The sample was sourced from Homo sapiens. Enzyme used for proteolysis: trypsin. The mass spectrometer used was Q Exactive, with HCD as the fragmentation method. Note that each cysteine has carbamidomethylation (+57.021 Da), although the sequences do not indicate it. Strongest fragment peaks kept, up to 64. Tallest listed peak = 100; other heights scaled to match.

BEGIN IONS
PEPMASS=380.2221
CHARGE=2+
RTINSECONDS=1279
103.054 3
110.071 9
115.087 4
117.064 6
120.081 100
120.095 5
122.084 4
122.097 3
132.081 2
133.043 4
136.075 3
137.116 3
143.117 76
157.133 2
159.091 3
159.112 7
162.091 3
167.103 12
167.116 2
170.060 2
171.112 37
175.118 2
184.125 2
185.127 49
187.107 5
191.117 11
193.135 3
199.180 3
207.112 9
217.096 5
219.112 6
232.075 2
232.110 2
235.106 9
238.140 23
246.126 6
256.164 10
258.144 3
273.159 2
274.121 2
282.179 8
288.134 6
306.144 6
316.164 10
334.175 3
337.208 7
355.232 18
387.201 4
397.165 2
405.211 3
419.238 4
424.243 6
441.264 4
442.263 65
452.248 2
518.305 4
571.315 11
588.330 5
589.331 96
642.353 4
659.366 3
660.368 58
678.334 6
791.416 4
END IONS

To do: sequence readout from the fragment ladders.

Given a precursor m/z of 380.2221 and a charge of 2+, the neutral mass equals 758.430 Da.

With water plus a proton (19.018) as the starting point, the y ladder from the C-terminus reads:
y1 185.127: +166.109 = R(+10.01)
y2 256.164: +71.037 = A
y3 355.232: +99.068 = V
y4 442.263: +87.031 = S
y5 589.331: +147.068 = F
y6 660.368: +71.037 = A
Gap from the last y ion to MH+: 99.07 = V

b ladder as read from the N-terminus, with a proton (1.007) as the base:
b2 171.112: +170.105 = a gap consistent with A + V, or G + L/I
b4 405.211: +234.099 = a gap consistent with A + Y, or F + S, or H + P
Delta (MH+ - H2O - last b): 336.22 = residues left unassigned

The peptide assignment is VAFSVAR(+10), for which the calculated mass is 758.431 Da.

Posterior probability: 0.99
Explained peaks:
120.081 immonium F
143.117 a2
159.112 internal-SV-CO
167.116 y1-H2O
171.112 b2
185.127 y1
187.107 internal-SV
191.117 internal-AF-CO
207.112 internal-FS-CO
217.096 internal-FS-H2O
219.112 internal-AF
235.106 internal-FS
256.164 y2
258.144 internal-SVA
288.134 internal-AFS-H2O
306.144 internal-AFS
316.164 internal-FSV-H2O
334.175 internal-FSV
355.232 y3
387.201 b4-H2O
405.211 b4
442.263 y4
571.315 y5-H2O
589.331 y5
642.353 y6-H2O
660.368 y6